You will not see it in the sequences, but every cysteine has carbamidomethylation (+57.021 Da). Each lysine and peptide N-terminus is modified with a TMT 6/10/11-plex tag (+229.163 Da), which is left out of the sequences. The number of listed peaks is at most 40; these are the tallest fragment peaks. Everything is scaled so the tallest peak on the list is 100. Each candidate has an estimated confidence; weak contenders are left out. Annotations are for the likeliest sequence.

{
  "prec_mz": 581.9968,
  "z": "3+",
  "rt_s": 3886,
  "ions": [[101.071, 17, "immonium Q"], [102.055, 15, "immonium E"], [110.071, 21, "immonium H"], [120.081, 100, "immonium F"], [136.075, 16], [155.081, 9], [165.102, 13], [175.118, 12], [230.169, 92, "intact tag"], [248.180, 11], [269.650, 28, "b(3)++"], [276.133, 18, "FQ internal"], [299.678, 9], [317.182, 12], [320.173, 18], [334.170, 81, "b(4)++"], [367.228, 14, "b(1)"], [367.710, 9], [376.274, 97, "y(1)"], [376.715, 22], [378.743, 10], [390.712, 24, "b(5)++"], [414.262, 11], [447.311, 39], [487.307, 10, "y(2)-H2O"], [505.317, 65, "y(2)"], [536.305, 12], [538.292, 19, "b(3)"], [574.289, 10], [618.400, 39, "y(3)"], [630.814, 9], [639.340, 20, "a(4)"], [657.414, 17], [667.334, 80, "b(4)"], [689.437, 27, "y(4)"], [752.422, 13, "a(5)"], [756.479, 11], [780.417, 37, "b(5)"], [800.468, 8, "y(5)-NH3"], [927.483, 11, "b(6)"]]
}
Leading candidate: HGNEIFQALEK 0.99
Mods: only the fixed ones; Chemical formula: C73[13C]8H128N18[15N]2O22; Theoretical neutral mass: 1742.9721 Da; Explained intensity: 77%; From protein: Docking protein 2 (Dok2, O70469); Location: 232-242; Order not fixed by the main ion series: G2-N3

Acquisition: Derived from Mus musculus. Conditions of this sample: material: CD4+ T cell blasts; extract: streptavidin affinity purification; mixed: p110δ-AviTag vs control pull-down, unstimulated vs TCR-stimulated. Peptides were produced with trypsin as the protease. Setup: Q Exactive Plus, HCD.